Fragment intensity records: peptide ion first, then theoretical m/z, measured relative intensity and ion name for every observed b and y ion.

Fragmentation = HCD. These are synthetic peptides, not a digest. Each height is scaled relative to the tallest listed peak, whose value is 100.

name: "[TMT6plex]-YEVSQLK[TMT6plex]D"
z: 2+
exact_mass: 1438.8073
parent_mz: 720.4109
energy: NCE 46
mz: [393.2336, 491.3027, 522.2761, 604.3867, 621.3445, 708.3766, 732.4453, 819.4774, 836.4351, 918.5458, 949.5192, 1047.5884]
intensity: [45, 21, 100, 15, 34, 30, 4, 13, 27, 4, 7, 4]
assignment: ["b1", "y2", "b2", "y3", "b3", "b4", "y4", "y5", "b5", "y6", "b6", "y7"]

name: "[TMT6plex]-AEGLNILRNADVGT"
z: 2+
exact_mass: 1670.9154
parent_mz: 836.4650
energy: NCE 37
mz: [301.2073, 430.2499, 487.2714, 600.3555, 714.3984, 732.3635, 827.4824, 845.4476, 940.5665, 958.5316, 1072.5746, 1185.6586, 1242.6801, 1371.7227]
intensity: [48, 62, 43, 35, 100, 18, 88, 27, 32, 12, 20, 8, 25, 12]
assignment: ["b1", "b2", "b3", "b4", "b5", "y7", "b6", "y8", "b7", "y9", "y10", "y11", "y12", "y13"]

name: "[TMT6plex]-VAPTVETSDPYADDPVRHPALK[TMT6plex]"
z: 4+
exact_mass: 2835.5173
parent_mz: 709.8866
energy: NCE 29
mz: [329.2285, 376.2757, 382.9151, 400.2757, 489.3598, 560.3969, 569.9842, 573.8691, 598.3762, 608.3265, 631.3826, 637.3372, 657.4497, 671.0197, 688.8960, 697.4446, 724.4146, 805.9462, 826.4872, 854.4726, 911.9861, 927.5349, 955.5021, 1006.0259, 1014.5669, 1070.5472, 1090.5447, 1129.5939]
intensity: [16, 3, 3, 6, 2, 2, 65, 24, 17, 11, 11, 3, 6, 4, 18, 21, 22, 13, 22, 100, 24, 3, 21, 16, 3, 6, 7, 23]
assignment: ["y4^2", "y1", "y8^3", "b2", "y2", "y3", "y13^3", "y8^2", "b4", "y14^3", "y9^2", "y15^3", "y4", "y16^3", "y10^2", "b5", "y11^2", "y12^2", "b6", "y13^2", "y14^2", "b7", "y15^2", "y16^2", "b8", "y17^2", "b18^2", "b9"]

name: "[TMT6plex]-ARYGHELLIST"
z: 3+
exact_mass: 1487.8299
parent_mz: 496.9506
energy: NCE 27
mz: [120.0655, 207.0975, 472.2510, 528.7930, 585.3351, 641.8771, 677.3932, 685.3931, 1169.6628]
intensity: [8, 12, 9, 39, 100, 50, 1, 14, 1]
assignment: ["y1", "y2", "b6^2", "b7^2", "b8^2", "b9^2", "b4", "b10^2", "b8"]

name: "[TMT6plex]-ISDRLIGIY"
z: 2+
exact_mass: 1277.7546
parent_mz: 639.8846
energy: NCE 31
mz: [343.2543, 351.2108, 492.8056, 545.3132, 549.3477, 734.4559, 936.5149]
intensity: [25, 25, 50, 50, 100, 75, 50]
assignment: ["b1", "b4^2", "b7^2", "b3", "b8^2", "y6", "y8"]

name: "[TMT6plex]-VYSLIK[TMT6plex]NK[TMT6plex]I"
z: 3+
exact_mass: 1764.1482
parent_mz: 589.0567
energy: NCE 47
mz: [132.1019, 329.2386, 489.3598, 492.3019, 537.3760, 579.3340, 603.4027, 692.4180, 718.9657, 805.5021, 960.6606, 1073.7446]
intensity: [11, 100, 30, 46, 8, 65, 53, 63, 12, 45, 11, 9]
assignment: ["y1", "b1", "y2", "b2", "y5^2", "b3", "y3", "b4", "y8^2", "b5", "y4", "y5"]

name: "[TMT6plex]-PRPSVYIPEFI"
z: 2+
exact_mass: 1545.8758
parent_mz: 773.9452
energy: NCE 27
mz: [132.1019, 279.1703, 383.7423, 408.2129, 465.2740, 505.2657, 521.8160, 570.3423, 618.3497, 634.8636, 667.4089, 708.3979, 766.4773, 929.5406, 1042.6246, 1268.7201]
intensity: [3, 35, 1, 3, 12, 100, 69, 13, 7, 87, 2, 93, 7, 12, 94, 15]
assignment: ["y1", "y2", "b5^2", "y3", "b6^2", "y4", "b7^2", "b8^2", "y5", "b9^2", "b4", "b10^2", "b5", "b6", "b7", "b9"]

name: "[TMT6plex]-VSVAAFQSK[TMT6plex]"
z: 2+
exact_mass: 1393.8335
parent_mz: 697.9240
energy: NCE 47
mz: [329.2386, 376.2757, 416.2707, 463.3078, 515.3391, 586.3762, 591.3663, 657.4133, 738.4348, 804.4817, 809.4719, 880.5090, 932.5403, 1066.6094]
intensity: [68, 28, 100, 32, 49, 61, 15, 37, 10, 5, 8, 5, 2, 3]
assignment: ["b1", "y1", "b2", "y2", "b3", "b4", "y3", "b5", "y4", "b6", "y5", "y6", "b7", "y8"]

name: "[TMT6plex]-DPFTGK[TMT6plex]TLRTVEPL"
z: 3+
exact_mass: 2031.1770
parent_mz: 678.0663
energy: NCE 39
mz: [132.1019, 229.1547, 345.1971, 442.2499, 552.8263, 589.3184, 603.3502, 643.4057, 659.8922, 671.9164, 690.3660, 722.4402, 737.9427, 788.4666, 795.9745, 827.4985, 838.0008, 844.5009, 902.5221, 928.5462, 1342.8256, 1443.8733]
intensity: [6, 54, 100, 4, 8, 7, 11, 3, 7, 3, 1, 6, 3, 11, 3, 3, 1, 45, 8, 3, 1, 1]
assignment: ["y1", "y2", "b1", "b2", "b6^2", "b3", "b7^2", "y9^2", "b8^2", "y10^2", "b4", "y11^2", "b9^2", "b10^2", "y12^2", "y7", "b11^2", "y13^2", "b12^2", "y8", "y10", "y11"]

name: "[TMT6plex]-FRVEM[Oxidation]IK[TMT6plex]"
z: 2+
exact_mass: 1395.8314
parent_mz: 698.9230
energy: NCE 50
mz: [376.2757, 377.2386, 381.2290, 489.3598, 533.3397, 632.4081, 761.4507, 765.4378]
intensity: [100, 67, 5, 25, 75, 18, 43, 5]
assignment: ["y1", "b1", "b4^2", "y2", "b2", "b3", "b4", "y4"]

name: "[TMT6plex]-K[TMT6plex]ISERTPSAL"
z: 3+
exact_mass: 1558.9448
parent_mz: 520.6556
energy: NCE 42
mz: [132.1019, 203.1390, 290.1711, 294.2177, 350.7597, 387.2238, 394.2757, 458.7970, 488.2715, 536.8476, 587.4281, 644.3726, 679.4138, 714.9324, 773.4152, 860.4472, 916.5868, 973.5313]
intensity: [100, 47, 9, 74, 38, 50, 47, 97, 12, 18, 12, 35, 32, 9, 9, 47, 9, 38]
assignment: ["y1", "y2", "y3", "b1^2", "b2^2", "y4", "b3^2", "b4^2", "y5", "b5^2", "b1", "y6", "b8^2", "b9^2", "y7", "y8", "b4", "y9"]

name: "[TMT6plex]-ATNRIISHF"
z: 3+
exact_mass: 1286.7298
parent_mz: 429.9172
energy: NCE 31
mz: [166.0863, 301.2073, 303.1452, 336.7032, 390.1772, 393.2452, 402.2550, 449.7872, 493.3032, 516.2979, 561.8327, 985.5992]
intensity: [27, 13, 10, 27, 4, 8, 22, 21, 100, 4, 30, 7]
assignment: ["y1", "b1", "y2", "b4^2", "y3", "b5^2", "b2", "b6^2", "b7^2", "b3", "b8^2", "b7"]

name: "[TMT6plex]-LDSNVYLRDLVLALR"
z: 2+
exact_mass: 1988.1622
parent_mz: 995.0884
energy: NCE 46
mz: [175.1190, 288.2030, 343.2543, 359.2401, 458.2812, 472.3242, 545.3132, 571.3926, 595.8402, 653.3536, 659.3562, 684.4767, 709.8957, 758.4246, 759.4299, 766.4514, 799.5036, 815.9719, 921.4879, 1034.5720, 1305.7001, 1330.8206]
intensity: [100, 11, 25, 11, 65, 11, 17, 6, 3, 21, 62, 49, 5, 50, 17, 9, 14, 3, 29, 7, 3, 3]
assignment: ["y1", "y2", "b1", "y3", "b2", "y4", "b3", "y5", "b8^2", "b9^2", "b4", "y6", "b10^2", "b5", "b11^2", "y13^2", "y7", "b12^2", "b6", "b7", "b9", "y11"]

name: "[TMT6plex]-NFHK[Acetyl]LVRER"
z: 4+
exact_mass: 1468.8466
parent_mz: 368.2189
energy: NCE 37
mz: [175.1190, 230.6350, 280.1692, 281.5117, 304.1616, 314.6739, 327.1980, 336.7112, 344.2131, 399.7266, 421.7640, 456.2687, 460.2627, 490.2934, 491.2816, 559.3311, 563.8276, 628.3405, 672.4152, 842.5207]
intensity: [27, 1, 5, 1, 12, 3, 11, 20, 100, 8, 62, 2, 3, 21, 37, 2, 2, 7, 3, 1]
assignment: ["y1", "y3^2", "y4^2", "y6^3", "y2", "b3^2", "y7^3", "y5^2", "b1", "b4^2", "y6^2", "b5^2", "y3", "y7^2", "b2", "y4", "y8^2", "b3", "y5", "y6"]